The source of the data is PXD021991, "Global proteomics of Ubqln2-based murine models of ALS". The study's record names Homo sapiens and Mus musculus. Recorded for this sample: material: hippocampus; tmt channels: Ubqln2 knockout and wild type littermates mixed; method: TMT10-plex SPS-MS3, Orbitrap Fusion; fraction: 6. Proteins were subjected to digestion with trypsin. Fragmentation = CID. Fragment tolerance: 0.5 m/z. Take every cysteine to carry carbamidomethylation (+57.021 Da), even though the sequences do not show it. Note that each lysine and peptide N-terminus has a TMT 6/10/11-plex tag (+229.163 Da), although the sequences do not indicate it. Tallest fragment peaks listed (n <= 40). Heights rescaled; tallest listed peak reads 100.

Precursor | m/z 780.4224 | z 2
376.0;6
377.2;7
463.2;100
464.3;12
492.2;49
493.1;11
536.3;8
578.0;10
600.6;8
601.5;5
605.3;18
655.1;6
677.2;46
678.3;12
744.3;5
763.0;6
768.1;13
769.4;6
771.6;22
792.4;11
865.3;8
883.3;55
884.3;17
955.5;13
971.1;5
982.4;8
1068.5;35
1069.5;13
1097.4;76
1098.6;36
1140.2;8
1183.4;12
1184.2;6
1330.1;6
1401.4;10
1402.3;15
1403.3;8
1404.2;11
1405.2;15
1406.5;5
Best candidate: FDLYDVDSK
Match probability: 0.99
Mods: only the fixed ones
Molecular formula: C66[13C]8H112N12[15N]2O22
Calculated mass: 1558.8285 Da
Error: +1.1 ppm
Bonds covered: 8 of 8
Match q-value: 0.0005
Order taken from the database: none
Fragment matches: y1 376.0, b1 377.2, y2 463.2, y2 iso1 464.3, b2 492.2, b2 iso1 493.1, y3 578.0, b3 605.3, y4 677.2, y4 iso1 678.3, b4 768.1, precursor-18^2 771.6, y5 792.4, b5-18 865.3, b5 883.3, b5 iso1 884.3, y6 955.5, b6 982.4, y7 1068.5, y7 iso1 1069.5, b7 1097.4, y8 1183.4, y8 iso1 1184.2